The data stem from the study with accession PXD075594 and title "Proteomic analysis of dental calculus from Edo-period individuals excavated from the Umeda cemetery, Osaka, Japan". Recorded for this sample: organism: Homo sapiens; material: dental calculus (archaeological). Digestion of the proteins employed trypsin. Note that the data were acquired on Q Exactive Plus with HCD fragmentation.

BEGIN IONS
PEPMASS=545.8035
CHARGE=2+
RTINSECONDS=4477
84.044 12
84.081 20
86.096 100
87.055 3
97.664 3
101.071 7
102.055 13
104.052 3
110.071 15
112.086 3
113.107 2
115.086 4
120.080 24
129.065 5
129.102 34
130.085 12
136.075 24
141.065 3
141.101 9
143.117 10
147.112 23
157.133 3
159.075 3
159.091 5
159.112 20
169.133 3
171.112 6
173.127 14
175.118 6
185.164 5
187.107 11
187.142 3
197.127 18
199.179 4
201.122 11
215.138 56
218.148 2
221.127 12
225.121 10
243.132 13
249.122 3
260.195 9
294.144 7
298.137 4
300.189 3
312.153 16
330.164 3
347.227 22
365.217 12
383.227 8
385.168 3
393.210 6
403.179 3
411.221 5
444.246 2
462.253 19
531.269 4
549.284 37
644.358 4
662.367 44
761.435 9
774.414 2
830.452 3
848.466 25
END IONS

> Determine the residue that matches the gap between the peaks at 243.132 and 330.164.
The gap is 87.032, which matches serine (S), residue mass 87.032.

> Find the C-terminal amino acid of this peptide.
Lysine, K.

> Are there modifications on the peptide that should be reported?
Modifications to report: none.

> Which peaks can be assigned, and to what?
{"147.112": "y1", "260.195": "y2", "347.227": "y3", "462.253": "y4", "549.284": "y5", "662.367": "y6", "761.435": "y7", "848.466": "y8", "243.132": "b2", "330.164": "b3", "129.102": "y1-H2O", "130.085": "y1-NH3", "444.246": "y4-H2O", "531.269": "y5-H2O", "644.358": "y6-H2O", "830.452": "y8-H2O", "225.121": "b2-H2O", "312.153": "b3-H2O", "411.221": "b4-H2O", "102.055": "a1", "215.138": "a2", "159.112": "SV-CO internal", "173.127": "LS-CO internal", "187.107": "SV internal", "201.122": "LS internal", "300.189": "LSV internal", "403.179": "LSDS internal", "84.044": "Imm-E-H2O", "84.081": "Imm-K-NH3", "86.096": "Imm-L/I"}

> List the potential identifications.
ELSVLSDSLK
How sure: 0.99

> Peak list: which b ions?
b2 and b3.